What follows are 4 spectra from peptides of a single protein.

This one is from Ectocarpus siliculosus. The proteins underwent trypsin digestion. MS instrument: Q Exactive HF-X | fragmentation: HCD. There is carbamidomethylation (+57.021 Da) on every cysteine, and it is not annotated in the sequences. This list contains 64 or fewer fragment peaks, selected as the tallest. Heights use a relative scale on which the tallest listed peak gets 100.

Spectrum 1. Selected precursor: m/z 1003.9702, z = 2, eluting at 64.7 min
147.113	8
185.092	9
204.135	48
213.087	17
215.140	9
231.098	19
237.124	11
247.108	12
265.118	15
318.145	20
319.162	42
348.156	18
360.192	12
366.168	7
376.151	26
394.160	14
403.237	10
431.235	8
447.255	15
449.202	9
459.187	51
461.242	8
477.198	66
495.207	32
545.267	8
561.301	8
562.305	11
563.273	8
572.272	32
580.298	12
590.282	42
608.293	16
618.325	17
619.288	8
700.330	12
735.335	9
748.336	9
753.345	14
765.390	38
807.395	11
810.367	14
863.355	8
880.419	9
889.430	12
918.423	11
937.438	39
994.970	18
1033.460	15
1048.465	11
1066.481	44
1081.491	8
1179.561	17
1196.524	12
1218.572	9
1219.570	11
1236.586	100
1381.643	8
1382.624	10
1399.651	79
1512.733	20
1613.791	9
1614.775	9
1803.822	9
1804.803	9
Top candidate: ETYTLYGIEGDFGNKDGK
P(correct): 0.99
Ions assigned:
- y12+, 1236.586
- y13+, 1399.651
- b4-H2O+, 477.198
- y2+, 204.135
- y10+, 1066.481
- y11++, 590.282
- y3+, 319.162
- y9+, 937.438
- y7+, 765.390
- b4+, 495.207
- b3-H2O+, 376.151
- y14+, 1512.733
- b2+, 231.098
- precursor-H2O++, 994.970
- b2-H2O+, 213.087
- y11+, 1179.561
- y6+, 618.325
- b5+, 608.293
- internal TY, 265.118
- y4+, 447.255
- b6-H2O+, 753.345
- b7-H2O+, 810.367
- b3+, 394.160
- a5+, 580.298
- y13++, 700.330
- internal TY-H2O, 247.108
- y15++, 807.395
- y10-H2O+, 1048.465
- internal TY-CO, 237.124
- y12-NH3+, 1219.570
- y13-NH3+, 1382.624
- y12-H2O+, 1218.572
- y15+, 1613.791
- y8+, 880.419
- b16+, 1803.822
- internal TL, 215.140
- y1+, 147.113
- y13-H2O+, 1381.643
- y5+, 561.301
- a3+, 366.168

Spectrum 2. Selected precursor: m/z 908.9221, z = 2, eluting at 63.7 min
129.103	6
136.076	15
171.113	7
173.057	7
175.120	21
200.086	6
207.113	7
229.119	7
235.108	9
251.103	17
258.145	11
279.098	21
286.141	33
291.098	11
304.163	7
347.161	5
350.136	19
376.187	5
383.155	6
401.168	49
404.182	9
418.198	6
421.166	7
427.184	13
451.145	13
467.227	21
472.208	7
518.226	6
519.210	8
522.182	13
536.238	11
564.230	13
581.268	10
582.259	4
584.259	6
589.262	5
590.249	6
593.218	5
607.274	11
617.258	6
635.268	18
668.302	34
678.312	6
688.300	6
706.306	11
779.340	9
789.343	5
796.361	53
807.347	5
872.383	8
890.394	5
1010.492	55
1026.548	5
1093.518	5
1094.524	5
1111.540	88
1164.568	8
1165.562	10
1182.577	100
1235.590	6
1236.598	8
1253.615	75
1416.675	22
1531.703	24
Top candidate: DGIDYAATTIQSNYER
P(correct): 0.99
Ions assigned:
- y10+, 1182.577
- y9+, 1111.540
- y11+, 1253.615
- y8+, 1010.492
- y6+, 796.361
- b4+, 401.168
- y5+, 668.302
- b3+, 286.141
- y13+, 1531.703
- y12+, 1416.675
- y1+, 175.120
- y3+, 467.227
- internal DY, 279.098
- internal DYA, 350.136
- b6+, 635.268
- internal DY-CO, 251.103
- Imm-Y, 136.076
- b5+, 564.230
- b7+, 706.306
- a3+, 258.145
- a6+, 607.274
- a5+, 536.238
- y4+, 581.268
- y10-NH3+, 1165.562
- internal YA, 235.108
- y6-NH3+, 779.340
- y10-H2O+, 1164.568
- b2+, 173.057
- y2+, 304.163
- internal GI, 171.113
- internal ID, 229.119
- internal YA-CO, 207.113
- b4-H2O+, 383.155
- b6-H2O+, 617.258
- a7+, 678.312
- b7-H2O+, 688.300
- b9-H2O+, 890.394
- y9-NH3+, 1094.524
- b8-H2O+, 789.343
- b8+, 807.347

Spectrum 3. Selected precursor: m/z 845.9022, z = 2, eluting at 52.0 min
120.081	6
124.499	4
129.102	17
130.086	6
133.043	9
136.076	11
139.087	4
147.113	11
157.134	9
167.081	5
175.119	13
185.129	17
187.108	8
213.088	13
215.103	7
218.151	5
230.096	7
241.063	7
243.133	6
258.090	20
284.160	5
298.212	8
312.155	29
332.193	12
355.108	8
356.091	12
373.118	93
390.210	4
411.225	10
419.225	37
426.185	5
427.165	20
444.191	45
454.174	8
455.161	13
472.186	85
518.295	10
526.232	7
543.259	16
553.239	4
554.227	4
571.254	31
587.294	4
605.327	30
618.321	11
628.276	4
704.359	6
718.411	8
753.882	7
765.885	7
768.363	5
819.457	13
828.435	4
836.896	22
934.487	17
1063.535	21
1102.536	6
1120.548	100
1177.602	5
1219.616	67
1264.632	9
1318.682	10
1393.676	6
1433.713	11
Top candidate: CPDVVGEDTISVSGGAK
P(correct): 0.99
Ions assigned:
- y12+, 1120.548
- b3+, 373.118
- b4+, 472.186
- y13+, 1219.616
- a4+, 444.191
- y5+, 419.225
- b5+, 571.254
- y7+, 605.327
- internal PDV, 312.155
- precursor-H2O++, 836.896
- y11+, 1063.535
- b2+, 258.090
- y1-H2O+, 129.102
- y10+, 934.487
- a5+, 543.259
- y9+, 819.457
- internal PD, 213.088
- y4+, 332.193
- y1+, 147.113
- y15+, 1433.713
- y6+, 518.295
- internal PDVV, 411.225
- y14+, 1318.682
- a1+, 133.043
- b4-H2O+, 454.174
- internal SV, 187.108
- b3-H2O+, 355.108
- y8+, 718.411
- y16++, 765.885
- a2+, 230.096
- internal DV, 215.103
- y1-NH3+, 130.086
- y12-H2O+, 1102.536
- y2+, 218.151
- b5-H2O+, 553.239
- b6+, 628.276

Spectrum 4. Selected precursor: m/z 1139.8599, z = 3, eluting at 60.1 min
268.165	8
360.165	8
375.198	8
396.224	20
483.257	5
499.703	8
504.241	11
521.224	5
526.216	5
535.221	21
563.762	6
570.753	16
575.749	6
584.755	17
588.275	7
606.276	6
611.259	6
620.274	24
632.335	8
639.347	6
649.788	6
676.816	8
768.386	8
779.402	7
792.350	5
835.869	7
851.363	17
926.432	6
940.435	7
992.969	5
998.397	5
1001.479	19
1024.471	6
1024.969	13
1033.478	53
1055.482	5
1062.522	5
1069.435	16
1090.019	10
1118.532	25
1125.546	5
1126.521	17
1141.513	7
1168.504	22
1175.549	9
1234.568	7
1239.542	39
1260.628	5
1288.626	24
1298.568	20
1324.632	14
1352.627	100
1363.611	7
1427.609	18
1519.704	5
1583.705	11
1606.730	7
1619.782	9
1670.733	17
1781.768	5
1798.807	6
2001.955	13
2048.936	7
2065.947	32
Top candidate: GRGGSTGYDM(+15.99)AVALPGLQSGVEGDAEM(+15.99)FKENNK
P(correct): 0.99
Ions assigned:
- b14+, 1352.627
- y19++, 1033.478
- b13+, 1239.542
- y19+, 2065.947
- precursor-CH4SO+++, 1118.532
- b13++, 620.274
- b14-CH4SO+, 1288.626
- b12+, 1168.504
- b11++, 535.221
- y11+, 1298.568
- internal PGLQ, 396.224
- y19-CH4SO++, 1001.479
- y12+, 1427.609
- y15+, 1670.733
- b9+, 851.363
- y9+, 1126.521
- b12++, 584.755
- b11+, 1069.435
- a14+, 1324.632
- y19-CH4SO+, 2001.955
- y19-NH3++, 1024.969
- y14+, 1583.705
- y4+, 504.241
- y20++, 1090.019
- b13-CH4SO+, 1175.549
- b17+, 1619.782
- y3+, 375.198
- internal LPG, 268.165
- b10++, 499.703
- y5+, 632.335
- b14++, 676.816
- y6+, 779.402
- y15-CH4SO+, 1606.730
- y11-CH4SO+, 1234.568
- y19-NH3+, 2048.936
- y15++, 835.869
- y12-CH4SO+, 1363.611
- y19-H2O++, 1024.471
- y7+, 926.432
- b12-H2O++, 575.749
- y9++, 563.762
- y11++, 649.788
- y21++, 1125.546
- y16-NH3+, 1781.768
- internal PGLQS, 483.257
- b11-H2O++, 526.216
- y9-CH4SO+, 1062.522
- b10+, 998.397
- y14-CH4SO+, 1519.704
- y14++, 792.350
- y8+, 1055.482

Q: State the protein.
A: Manganese stabilising protein (PsbO, D8LG03).

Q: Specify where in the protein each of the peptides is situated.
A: CPDVVGEDTISVSGGAK (100-116), ETYTLYGIEGDFGNKDGK (152-169), DGIDYAATTIQSNYER (176-191), GRGGSTGYDMAVALPGLQSGVEGDAEMFKENNK (237-269).

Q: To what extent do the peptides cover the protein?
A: Covered: 84 of 325 residues = 26%.